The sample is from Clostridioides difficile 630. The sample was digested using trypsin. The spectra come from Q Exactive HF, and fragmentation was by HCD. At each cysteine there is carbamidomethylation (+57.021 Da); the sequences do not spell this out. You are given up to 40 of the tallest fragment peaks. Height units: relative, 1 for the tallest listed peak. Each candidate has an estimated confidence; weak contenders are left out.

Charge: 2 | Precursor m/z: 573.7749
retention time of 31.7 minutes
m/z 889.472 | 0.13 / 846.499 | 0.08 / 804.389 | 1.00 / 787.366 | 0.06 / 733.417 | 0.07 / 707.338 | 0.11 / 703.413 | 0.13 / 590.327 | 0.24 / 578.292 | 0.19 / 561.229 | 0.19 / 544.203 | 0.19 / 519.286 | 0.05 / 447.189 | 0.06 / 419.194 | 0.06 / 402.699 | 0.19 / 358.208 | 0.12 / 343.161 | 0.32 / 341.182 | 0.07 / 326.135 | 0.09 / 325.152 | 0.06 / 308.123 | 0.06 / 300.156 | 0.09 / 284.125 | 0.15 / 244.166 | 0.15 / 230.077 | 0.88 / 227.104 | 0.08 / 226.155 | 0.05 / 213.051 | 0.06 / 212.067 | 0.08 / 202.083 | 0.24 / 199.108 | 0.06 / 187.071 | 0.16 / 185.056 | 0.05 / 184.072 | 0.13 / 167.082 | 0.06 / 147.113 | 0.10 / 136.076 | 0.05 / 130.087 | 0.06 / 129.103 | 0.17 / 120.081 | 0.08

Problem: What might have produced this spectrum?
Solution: NDIPEGYNPK
P(correct): 99%

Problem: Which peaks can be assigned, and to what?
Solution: 804.389 (y7); 230.077 (b2); 343.161 (b3); 202.083 (a2); 578.292 (y5); 402.699 (y7 2+); 561.229 (internal PEGYN); 129.103 (y1-H2O); 187.071 (internal EG); 284.125 (internal PEG); 244.166 (y2); 358.208 (y3); 707.338 (y6); 147.113 (y1); 326.135 (b3-NH3); 212.067 (b2-H2O); 227.104 (internal PE); 341.182 (y3-NH3); 130.087 (y1-NH3); 199.108 (internal PE-CO); 787.366 (y7-NH3); 447.189 (internal PEGY); 325.152 (b3-H2O); 213.051 (b2-NH3); 226.155 (y2-H2O); 136.076 (imm(Y))

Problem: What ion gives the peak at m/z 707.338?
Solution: m/z 707.338 is identified as y6, representing the last 6 residues (EGYNPK), charge 1+.

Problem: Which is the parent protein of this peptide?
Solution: Phosphoesterase (CD630_10480, Q18AQ0), residues 42 to 51.

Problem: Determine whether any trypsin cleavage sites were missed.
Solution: The peptide contains none.

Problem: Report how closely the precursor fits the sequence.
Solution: The error is 0.0 ppm, given a calculated m/z of 573.7749.